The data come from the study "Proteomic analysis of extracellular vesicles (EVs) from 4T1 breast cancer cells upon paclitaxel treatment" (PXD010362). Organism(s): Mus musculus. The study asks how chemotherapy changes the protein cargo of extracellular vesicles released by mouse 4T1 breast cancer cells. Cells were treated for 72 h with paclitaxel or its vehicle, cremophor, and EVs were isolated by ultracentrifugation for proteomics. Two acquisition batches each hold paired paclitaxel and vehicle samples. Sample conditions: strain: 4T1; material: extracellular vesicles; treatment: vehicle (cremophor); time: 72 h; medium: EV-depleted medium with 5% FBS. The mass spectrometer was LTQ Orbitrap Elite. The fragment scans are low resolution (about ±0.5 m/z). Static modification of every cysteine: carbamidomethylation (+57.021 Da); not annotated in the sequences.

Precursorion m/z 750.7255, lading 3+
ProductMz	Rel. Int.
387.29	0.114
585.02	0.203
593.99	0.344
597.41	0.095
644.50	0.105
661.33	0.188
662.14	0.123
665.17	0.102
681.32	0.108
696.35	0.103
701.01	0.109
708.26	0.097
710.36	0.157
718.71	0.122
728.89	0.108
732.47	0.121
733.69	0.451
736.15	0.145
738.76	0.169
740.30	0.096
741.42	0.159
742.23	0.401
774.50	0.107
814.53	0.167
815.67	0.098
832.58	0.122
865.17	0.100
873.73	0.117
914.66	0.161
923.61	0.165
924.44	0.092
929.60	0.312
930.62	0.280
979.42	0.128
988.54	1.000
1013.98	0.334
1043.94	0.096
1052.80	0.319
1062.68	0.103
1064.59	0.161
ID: none found